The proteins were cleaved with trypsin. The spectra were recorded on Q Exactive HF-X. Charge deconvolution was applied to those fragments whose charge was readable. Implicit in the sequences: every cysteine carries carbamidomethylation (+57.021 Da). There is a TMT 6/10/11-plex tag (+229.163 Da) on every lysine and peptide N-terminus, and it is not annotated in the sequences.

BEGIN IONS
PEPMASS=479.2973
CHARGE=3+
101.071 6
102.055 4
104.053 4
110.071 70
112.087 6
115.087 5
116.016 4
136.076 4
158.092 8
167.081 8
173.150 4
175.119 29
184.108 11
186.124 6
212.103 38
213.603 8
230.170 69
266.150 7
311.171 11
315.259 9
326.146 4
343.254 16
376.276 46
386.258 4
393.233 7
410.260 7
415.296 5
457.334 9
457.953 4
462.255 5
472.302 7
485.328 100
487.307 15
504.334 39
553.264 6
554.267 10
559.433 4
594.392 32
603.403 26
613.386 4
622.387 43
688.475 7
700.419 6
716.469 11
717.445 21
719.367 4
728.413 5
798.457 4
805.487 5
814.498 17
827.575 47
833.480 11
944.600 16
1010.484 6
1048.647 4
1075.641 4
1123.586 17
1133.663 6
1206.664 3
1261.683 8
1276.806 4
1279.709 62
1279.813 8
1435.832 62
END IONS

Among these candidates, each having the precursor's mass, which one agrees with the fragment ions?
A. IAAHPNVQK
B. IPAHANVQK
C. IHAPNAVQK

Chosen: A (IAAHPNVQK). Per candidate, the matched b and y ions number 9 for A, 6 for B and 5 for C.

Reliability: 99%
Peak labels: 485.328 is b3 | 110.071 is H immonium | 230.170 is cleaved tag | 376.276 is y1 | 622.387 is b4 | 504.334 is y2 | 212.103 is internal-PN | 594.392 is a4 | 603.403 is y3 | 717.445 is y4 | 814.498 is y5 | 343.254 is b1 | 487.307 is y2-NH3 | 833.480 is b6 | 184.108 is internal-PN-CO | 311.171 is internal-PNV | 457.334 is a3 | 315.259 is a1 | 101.071 is Q immonium | 700.419 is y4-NH3 | 805.487 is a6